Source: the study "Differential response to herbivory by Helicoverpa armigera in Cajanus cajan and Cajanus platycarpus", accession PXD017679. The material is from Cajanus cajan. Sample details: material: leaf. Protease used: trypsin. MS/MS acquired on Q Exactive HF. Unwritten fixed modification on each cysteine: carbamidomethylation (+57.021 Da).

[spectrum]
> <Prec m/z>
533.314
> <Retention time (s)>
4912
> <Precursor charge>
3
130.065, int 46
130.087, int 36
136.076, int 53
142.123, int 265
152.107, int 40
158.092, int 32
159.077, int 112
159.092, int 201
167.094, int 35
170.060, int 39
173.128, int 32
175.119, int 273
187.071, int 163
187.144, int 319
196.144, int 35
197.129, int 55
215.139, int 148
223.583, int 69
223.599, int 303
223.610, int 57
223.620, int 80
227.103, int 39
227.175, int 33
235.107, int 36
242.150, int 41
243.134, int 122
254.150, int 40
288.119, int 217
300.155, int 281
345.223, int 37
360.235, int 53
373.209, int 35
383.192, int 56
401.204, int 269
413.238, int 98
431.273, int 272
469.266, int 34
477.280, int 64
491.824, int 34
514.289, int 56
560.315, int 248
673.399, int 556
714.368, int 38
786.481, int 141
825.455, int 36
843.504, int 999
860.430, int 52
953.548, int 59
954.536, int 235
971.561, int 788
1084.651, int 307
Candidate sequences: {"ITGELIQGIIEAGKR": "99%"}
Modifications: none; Elemental formula: C70H124N20O22; Calculated mass: 1596.9199 Da; Explained intensity: 79%; Taxon: Cajanus cajan; Measured neutral mass: 1596.920 Da; Residues whose order the peaks leave open: I1-T2, G3-E4, G13-K14
Identified fragments: y1-NH3 (158.09), int TG (159.08), y1 (175.12), int GE (187.07), a2 (187.14), b2-H2O (197.13), b2 (215.14), int LI (227.18), int IQ (242.15), int EL (243.13), b3-H2O (254.15), int TGE (288.12), int GEL (300.16), y3 (360.24), a4 (373.21), b4-H2O (383.19), b4 (401.20), int GELI (413.24), y4 (431.27), y9-H2O++ (477.28), b5 (514.29), y5 (560.32), y6 (673.40), y7 (786.48), y8 (843.50), y9-H2O (953.55), y9-NH3 (954.54), y9 (971.56), y10 (1084.65)